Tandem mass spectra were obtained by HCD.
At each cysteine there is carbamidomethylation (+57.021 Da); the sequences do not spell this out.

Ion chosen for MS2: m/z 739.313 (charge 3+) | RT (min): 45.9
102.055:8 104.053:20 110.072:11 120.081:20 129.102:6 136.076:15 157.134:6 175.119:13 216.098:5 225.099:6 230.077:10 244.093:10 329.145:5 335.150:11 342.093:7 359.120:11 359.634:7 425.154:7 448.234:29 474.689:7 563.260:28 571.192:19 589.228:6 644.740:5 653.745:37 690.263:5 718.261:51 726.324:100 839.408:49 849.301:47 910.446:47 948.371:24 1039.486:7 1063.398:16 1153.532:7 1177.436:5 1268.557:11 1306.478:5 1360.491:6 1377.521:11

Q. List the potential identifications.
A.
* HSDCAFMVDNEAIYDICR: 99%

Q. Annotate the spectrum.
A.
- 175.119: y1
- 335.150: y2
- 448.234: y3
- 563.260: y4
- 726.324: y5
- 839.408: y6
- 910.446: y7
- 1039.486: y8
- 1153.532: y9
- 1268.557: y10
- 225.099: b2
- 571.192: b5
- 718.261: b6
- 359.634: b6 2+
- 849.301: b7
- 425.154: b7 2+
- 948.371: b8
- 474.689: b8 2+
- 1063.398: b9
- 1177.436: b10
- 589.228: b10 2+
- 1306.478: b11
- 653.745: b11 2+
- 1377.521: b12
- 644.740: b11-H2O 2+
- 1360.491: b12-NH3
- 690.263: a6
- 216.098: int. NE-CO
- 230.077: int. DN
- 244.093: int. NE
- 329.145: int. VDN
- 359.120: int. DNE
- 102.055: imm. E
- 104.053: imm. M
- 110.072: imm. H
- 120.081: imm. F
- 136.076: imm. Y

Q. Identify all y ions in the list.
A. y1, y2, y3, y4, y5, y6, y7, y8, y9 and y10.

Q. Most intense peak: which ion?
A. At m/z 726.324 the ion is y5, which denotes the last 5 residues (YDICR), charge 1+.

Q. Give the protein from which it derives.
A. Tubulin alpha-1A chain (TUBA1A, Q71U36), residues 197 to 214; it is shared, with other genes numbering 7.